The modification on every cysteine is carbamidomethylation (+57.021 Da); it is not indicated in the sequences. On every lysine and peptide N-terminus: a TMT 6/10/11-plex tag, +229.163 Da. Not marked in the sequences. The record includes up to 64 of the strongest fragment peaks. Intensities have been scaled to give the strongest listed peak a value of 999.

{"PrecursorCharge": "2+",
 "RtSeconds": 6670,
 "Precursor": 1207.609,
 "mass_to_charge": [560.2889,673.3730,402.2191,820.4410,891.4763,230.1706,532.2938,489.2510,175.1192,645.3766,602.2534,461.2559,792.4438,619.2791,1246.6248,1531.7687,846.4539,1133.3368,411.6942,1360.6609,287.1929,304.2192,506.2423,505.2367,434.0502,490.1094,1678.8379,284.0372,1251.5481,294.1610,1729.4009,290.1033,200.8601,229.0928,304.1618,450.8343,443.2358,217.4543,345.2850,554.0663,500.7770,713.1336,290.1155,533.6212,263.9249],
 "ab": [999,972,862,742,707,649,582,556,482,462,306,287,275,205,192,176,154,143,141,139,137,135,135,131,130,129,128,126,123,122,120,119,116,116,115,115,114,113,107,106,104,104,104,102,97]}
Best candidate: GDSALFAVNGFNM(+15.99)LINGGSER (0.99)
Chemical formula: C101[13C]4H165N28[15N]O34S; Matched intensity: 74%; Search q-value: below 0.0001; Source protein: Microtubule-associated protein 1B (Map1b, P14873); Location: 270-290; Order taken from the database: V8-I15, G17-S19
Labelled peaks: 560.2889 b4+, 673.3730 b5+, 402.2191 b2+, 820.4410 b6+, 891.4763 b7+, 230.1706 whole tag, 532.2938 a4+, 489.2510 b3+, 175.1192 y1+, 645.3766 a5+, 602.2534 y6-NH3+, 461.2559 a3+, 792.4438 a6+, 619.2791 y6+, 1246.6248 y12-CH4SO+, 1360.6609 y13-CH4SO+, 287.1929 b1+, 505.2367 y5+, 229.0928 internal NGG, 304.1618 y2+

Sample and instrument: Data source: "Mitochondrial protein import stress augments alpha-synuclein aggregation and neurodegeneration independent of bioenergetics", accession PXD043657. The sample was prepared from Mus musculus. Conditions of this sample: material: spinal cord, Triton X-100 insoluble fraction; extract: 0.5% Triton X-100 insoluble fraction. Proteins were proteolysed with trypsin. For these measurements the instrument was Orbitrap Fusion Lumos.